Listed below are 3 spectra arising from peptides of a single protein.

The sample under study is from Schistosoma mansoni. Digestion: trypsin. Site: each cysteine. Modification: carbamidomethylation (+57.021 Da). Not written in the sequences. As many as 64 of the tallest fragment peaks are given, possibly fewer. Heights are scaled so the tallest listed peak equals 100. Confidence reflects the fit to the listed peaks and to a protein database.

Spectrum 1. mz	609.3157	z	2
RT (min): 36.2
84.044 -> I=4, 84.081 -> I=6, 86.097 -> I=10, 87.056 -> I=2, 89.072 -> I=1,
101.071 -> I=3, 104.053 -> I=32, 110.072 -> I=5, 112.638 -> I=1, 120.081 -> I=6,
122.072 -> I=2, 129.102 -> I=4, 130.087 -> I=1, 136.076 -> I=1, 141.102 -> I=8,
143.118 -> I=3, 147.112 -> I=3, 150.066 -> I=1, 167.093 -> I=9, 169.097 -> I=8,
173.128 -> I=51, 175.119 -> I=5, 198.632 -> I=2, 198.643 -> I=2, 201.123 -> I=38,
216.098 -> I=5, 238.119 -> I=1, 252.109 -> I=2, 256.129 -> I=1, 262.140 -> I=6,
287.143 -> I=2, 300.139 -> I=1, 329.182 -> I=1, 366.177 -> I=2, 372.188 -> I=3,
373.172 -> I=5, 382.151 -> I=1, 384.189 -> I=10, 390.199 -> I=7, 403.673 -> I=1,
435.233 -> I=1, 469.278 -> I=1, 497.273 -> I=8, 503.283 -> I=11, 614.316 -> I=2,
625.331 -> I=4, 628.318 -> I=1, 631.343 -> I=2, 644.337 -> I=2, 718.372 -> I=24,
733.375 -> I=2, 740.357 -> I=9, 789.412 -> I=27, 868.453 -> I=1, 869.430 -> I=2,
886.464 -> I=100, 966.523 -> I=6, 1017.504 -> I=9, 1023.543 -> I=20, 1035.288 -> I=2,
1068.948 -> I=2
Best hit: SLMPASQIQDK
ID confidence: high, 99%
Fragment assignments:
84.04  Q-NH3 immonium
84.08  K-NH3 immonium
86.10  L/I immonium
101.07  Q immonium
104.05  M immonium
129.10  y1-H2O
130.09  y1-NH3
141.10  internal PA-CO
147.11  y1
169.10  internal PA
173.13  a2
201.12  b2
216.10  internal SQ
238.12  internal PAS-H2O
256.13  internal PAS
262.14  y2
300.14  internal MPA
329.18  internal SQI
372.19  y3-H2O
373.17  y3-NH3
384.19  internal PASQ
390.20  y3
497.27  internal PASQI
503.28  y4
614.32  y5-NH3
625.33  internal PASQIQ
631.34  y5
718.37  y6
789.41  y7
868.45  y8-H2O
869.43  y8-NH3
886.46  y8
1017.50  y9

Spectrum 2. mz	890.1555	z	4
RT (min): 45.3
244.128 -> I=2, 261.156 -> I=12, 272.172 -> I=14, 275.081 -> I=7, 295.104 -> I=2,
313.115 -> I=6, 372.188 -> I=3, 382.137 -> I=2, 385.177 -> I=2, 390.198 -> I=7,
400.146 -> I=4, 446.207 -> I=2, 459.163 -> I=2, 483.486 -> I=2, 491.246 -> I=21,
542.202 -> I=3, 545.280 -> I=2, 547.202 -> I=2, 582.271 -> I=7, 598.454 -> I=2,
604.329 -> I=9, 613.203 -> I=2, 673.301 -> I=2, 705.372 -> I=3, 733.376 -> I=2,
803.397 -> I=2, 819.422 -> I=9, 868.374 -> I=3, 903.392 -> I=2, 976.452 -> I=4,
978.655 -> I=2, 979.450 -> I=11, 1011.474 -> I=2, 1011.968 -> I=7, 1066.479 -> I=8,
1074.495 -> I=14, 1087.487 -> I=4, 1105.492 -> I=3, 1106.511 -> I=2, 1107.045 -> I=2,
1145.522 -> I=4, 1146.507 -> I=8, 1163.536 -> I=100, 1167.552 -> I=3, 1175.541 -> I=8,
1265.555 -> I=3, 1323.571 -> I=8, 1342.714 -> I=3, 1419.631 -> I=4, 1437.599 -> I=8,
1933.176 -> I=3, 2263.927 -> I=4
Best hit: ESNSETSKIEKDEVMSLNVNCPSCNTLTENK
ID confidence: high, 99%
Fragment assignments:
244.13  y2-NH3
261.16  y2
275.08  internal NC
313.12  b3-H2O
372.19  y3-H2O
390.20  y3
400.15  b4-H2O
446.21  internal MSLN
459.16  internal NCPS
491.25  y4
547.20  b5
582.27  y10(2+)
604.33  y5
673.30  internal PSCNTL
705.37  y6
819.42  y7
976.45  b9
979.45  y8
1011.47  b18(2+)
1066.48  y9
1087.49  b10-H2O
1105.49  b10
1145.52  y10-H2O
1146.51  y10-NH3
1163.54  y10
1323.57  y11
1437.60  y12

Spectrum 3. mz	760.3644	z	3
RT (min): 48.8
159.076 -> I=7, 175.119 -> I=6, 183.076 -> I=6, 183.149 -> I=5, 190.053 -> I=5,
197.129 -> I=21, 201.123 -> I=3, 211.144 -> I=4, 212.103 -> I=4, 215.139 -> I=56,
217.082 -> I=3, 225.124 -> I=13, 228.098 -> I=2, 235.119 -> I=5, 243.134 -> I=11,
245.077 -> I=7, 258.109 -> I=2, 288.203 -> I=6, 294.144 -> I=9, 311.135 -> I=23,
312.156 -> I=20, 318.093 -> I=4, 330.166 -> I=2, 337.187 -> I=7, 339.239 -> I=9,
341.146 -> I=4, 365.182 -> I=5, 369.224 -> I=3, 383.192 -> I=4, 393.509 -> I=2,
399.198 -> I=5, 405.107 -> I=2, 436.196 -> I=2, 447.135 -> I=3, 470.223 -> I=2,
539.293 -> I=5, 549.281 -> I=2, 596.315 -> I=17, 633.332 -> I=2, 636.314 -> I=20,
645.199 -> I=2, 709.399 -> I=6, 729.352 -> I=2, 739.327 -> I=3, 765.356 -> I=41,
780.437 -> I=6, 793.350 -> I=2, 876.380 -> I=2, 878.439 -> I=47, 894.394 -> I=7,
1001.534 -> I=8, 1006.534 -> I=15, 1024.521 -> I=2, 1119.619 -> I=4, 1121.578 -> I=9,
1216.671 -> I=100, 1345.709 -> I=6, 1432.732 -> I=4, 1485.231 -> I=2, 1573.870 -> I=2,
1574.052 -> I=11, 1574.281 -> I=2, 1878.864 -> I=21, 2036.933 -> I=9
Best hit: ELSASDDESEPLKIESLCTR
ID confidence: high, 99%
Fragment assignments:
159.08  internal SA
175.12  y1
183.15  internal PL-CO
201.12  internal LS
211.14  internal PL
215.14  a2
217.08  internal ES
225.12  b2-H2O
243.13  b2
245.08  internal DE
312.16  b3-H2O
318.09  internal SDD
330.17  b3
339.24  internal PLK
383.19  b4-H2O
436.20  y3
447.14  internal SDDE
470.22  b5-H2O
549.28  y4
636.31  y5
765.36  y6
878.44  y7
1006.53  y8
1119.62  y9
1216.67  y10
1345.71  y11
1432.73  y12
1878.86  y16
2036.93  y18

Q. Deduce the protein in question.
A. Putative zinc finger protein (A0A3Q0KMC4).

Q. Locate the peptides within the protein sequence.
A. ELSASDDESEPLKIESLCTR (4-23), SLMPASQIQDK (59-69), ESNSETSKIEKDEVMSLNVNCPSCNTLTENK (222-252).

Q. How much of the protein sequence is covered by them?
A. A total of 62 of 442 residues (14%).